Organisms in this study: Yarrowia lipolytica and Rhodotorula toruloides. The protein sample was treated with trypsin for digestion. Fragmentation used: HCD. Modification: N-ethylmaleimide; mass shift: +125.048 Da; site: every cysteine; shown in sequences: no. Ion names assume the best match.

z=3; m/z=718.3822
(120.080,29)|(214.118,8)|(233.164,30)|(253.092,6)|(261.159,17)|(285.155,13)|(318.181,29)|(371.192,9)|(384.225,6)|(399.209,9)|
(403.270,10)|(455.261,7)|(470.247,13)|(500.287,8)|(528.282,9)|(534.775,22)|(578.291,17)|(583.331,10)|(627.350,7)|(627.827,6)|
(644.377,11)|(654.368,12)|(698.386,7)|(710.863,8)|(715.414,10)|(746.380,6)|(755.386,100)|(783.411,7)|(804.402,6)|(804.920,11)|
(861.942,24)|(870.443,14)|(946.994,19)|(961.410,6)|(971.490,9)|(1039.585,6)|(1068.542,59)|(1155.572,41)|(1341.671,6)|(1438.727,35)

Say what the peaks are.
399.209 (y3); 470.247 (y4); 583.331 (y5); 654.368 (y6); 783.411 (y7); 870.443 (y8); 971.490 (y9); 1068.542 (y10); 534.775 (y10++); 1155.572 (y11); 578.291 (y11++); 627.827 (y12++); 1341.671 (y13); 1438.727 (y14); 755.386 (y15++); 804.920 (y16++); 861.942 (y17++); 946.994 (y19++); 261.159 (b2); 318.181 (b3); 644.377 (b6); 715.414 (b7); 710.863 (y14-H2O++); 746.380 (y15-H2O++); 528.282 (b5-NH3); 627.350 (b6-NH3); 698.386 (b7-NH3); 233.164 (a2); 214.118 (NV internal); 285.155 (GLN internal); 371.192 (PSVS internal); 384.225 (GLNV internal); 120.080 (imm F)

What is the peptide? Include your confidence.
1) FLGLNVAPSVSPTSEALASHR	confident, 99%

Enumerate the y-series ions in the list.
y3, y4, y5, y6, y7, y8, y9, y10, y11, y12, y13, y14, y15, y16, y17 and y19.

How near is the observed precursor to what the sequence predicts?
Using the theoretical m/z of 718.3832, one obtains an error of -1.3 ppm.